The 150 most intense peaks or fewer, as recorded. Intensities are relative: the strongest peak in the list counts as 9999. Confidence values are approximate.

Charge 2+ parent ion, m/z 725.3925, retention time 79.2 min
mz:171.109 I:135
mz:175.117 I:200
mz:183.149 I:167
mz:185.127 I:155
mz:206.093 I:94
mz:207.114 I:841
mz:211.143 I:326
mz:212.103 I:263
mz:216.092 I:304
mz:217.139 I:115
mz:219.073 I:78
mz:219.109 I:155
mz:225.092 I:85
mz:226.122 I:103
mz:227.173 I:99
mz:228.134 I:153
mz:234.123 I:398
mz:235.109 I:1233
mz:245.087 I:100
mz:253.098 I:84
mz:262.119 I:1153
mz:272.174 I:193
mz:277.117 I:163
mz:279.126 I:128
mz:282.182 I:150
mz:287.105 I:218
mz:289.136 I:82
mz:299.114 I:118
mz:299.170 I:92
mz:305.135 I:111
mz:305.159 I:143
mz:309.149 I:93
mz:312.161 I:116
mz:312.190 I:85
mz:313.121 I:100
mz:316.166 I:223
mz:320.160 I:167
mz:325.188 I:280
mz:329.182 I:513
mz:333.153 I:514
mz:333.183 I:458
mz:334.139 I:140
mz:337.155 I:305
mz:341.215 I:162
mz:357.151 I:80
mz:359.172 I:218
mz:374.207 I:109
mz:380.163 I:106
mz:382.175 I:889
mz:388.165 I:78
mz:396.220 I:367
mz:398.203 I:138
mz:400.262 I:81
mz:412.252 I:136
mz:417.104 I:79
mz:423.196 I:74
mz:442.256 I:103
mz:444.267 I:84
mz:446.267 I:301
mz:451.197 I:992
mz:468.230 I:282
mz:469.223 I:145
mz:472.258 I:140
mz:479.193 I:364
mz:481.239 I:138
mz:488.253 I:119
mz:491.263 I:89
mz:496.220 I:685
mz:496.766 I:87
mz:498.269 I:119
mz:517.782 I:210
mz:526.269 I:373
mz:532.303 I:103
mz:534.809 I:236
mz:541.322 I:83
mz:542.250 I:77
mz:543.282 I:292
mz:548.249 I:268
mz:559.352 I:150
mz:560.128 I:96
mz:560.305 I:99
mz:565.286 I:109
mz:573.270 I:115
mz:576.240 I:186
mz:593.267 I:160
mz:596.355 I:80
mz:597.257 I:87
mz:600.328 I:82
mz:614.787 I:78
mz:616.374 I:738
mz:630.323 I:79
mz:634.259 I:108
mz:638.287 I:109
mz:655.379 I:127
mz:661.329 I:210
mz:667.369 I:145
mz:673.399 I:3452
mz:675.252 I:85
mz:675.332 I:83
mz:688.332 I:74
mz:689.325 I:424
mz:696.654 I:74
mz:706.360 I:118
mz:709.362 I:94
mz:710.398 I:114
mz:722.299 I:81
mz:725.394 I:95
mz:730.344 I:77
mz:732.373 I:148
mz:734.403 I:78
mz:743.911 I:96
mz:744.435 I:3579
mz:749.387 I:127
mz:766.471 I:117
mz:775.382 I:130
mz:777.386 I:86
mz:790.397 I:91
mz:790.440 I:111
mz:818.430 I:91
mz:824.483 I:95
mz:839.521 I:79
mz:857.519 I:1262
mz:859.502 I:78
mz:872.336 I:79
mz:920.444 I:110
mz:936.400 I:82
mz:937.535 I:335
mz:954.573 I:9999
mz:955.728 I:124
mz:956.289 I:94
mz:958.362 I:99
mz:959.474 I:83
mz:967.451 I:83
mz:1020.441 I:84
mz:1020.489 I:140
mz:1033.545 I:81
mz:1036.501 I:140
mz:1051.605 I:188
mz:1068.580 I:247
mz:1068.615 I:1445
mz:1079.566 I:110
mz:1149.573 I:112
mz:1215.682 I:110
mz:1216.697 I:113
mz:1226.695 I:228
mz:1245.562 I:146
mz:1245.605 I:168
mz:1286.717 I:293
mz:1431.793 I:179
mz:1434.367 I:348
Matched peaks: 175.117 [y1] | 183.149 [internal-PL-CO] | 185.127 [internal-LA] | 207.114 [a2] | 211.143 [internal-PL] | 212.103 [internal-NP] | 227.173 [internal-LL] | 228.134 [internal-GGL] | 234.123 [internal-FN-CO] | 235.109 [b2] | 262.119 [internal-FN] | 282.182 [internal-PLA] | 299.170 [internal-LAGG] | 316.166 [y3-NH3] | 325.188 [internal-NPL] | 333.153 [internal-AFN] | 333.183 [y3] | 341.215 [internal-GGLL] | 359.172 [internal-FNP] | 382.175 [b3] | 396.220 [internal-NPLA] | 446.267 [y4] | 472.258 [internal-FNPL] | 479.193 [b4-NH3] | 496.220 [b4] | 534.809 [y11++] | 559.352 [y5] | 576.240 [b5-NH3] | 593.267 [b5] | 616.374 [y6] | 655.379 [y7-H2O] | 673.399 [y7] | 688.332 [b6-H2O] | 689.325 [b6-NH3] | 706.360 [b6] | 725.394 [prec++] | 744.435 [y8] | 777.386 [b7] | 839.521 [y9-H2O] | 857.519 [y9] | 937.535 [y10-NH3] | 954.573 [y10] | 1051.605 [y11-NH3] | 1068.615 [y11] | 1215.682 [y12] | 1286.717 [y13]
Possible sequences:
1. YAFNPLAGGLLTGR | 99%
Modifications: none | Theoretical neutral mass: 1448.7776 Da | Error: -4.9 ppm | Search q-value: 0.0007 | Source protein: Aldo-keto reductase family 7 member A3 (Akr7a3, P38918) | Organism: Rattus norvegicus | Observed mass: 1448.770 Da | Cleavage: one end was not made by the enzyme

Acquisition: The material is from Rattus norvegicus. The study asks how donor age affects liver graft quality during normothermic ex vivo machine perfusion. Livers from 3- and 12-month-old rats were either perfused for 6 hours at 37 °C or kept in static cold storage as reference (6 per group). Liver tissue and bile after perfusion were analysed by label-free proteomics. Digestion was done with trypsin. The measurements were made on impact II.